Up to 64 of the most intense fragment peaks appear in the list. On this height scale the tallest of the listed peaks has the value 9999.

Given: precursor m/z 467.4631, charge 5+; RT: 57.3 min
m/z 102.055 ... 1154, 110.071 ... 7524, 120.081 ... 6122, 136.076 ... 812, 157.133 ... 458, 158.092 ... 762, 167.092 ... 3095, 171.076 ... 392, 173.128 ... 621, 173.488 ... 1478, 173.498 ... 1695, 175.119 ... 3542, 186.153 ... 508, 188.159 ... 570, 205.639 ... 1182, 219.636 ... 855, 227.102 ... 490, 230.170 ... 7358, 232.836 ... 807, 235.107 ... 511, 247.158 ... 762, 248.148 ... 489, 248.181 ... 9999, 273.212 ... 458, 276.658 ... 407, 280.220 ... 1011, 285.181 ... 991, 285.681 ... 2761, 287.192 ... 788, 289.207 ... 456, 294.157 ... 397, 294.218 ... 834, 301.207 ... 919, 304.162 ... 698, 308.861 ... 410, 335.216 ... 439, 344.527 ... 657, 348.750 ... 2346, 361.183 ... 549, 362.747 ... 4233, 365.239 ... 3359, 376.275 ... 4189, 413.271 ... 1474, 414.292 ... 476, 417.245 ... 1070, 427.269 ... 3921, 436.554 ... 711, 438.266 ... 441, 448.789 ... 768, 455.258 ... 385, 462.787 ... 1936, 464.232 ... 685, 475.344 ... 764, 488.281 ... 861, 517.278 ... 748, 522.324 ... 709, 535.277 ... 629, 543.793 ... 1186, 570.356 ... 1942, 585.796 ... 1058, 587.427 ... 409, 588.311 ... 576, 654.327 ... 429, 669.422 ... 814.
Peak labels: 376.28 is y_1 | 570.36 is y_2 | 285.68 is y_2++ | 669.42 is y_3 | 335.22 is y_3++ | 587.43 is b_1 | 294.22 is b_1++ | 362.75 is b_2++ | 427.27 is b_3++ | 285.18 is b_3+++ | 462.79 is b_4++ | 308.86 is b_4+++ | 102.06 is imm. E | 110.07 is imm. H | 120.08 is imm. F | 230.17 is tag ion
Leading candidate: [+229.1629]-K[+229.1629]HEAFETDFTVH[+57.0215]K[+229.1629] (0.90)
Calculated mass: 2332.2784 Da
Bond coverage: 7 of 12
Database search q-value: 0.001
Source protein: Spectrin alpha chain, non-erythrocytic 1 (SPTAN1, A0A0B8RZ36)
Position in protein: 1891-1903
Species: Sus scrofa
Measured neutral mass: 2332.279 Da

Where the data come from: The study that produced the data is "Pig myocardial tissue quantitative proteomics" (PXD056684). Taxonomy: Sus scrofa domesticus. Sample details: strain: Large White; material: myocardial tissue. Digestion: trypsin. These are HCD spectra acquired on Orbitrap Fusion.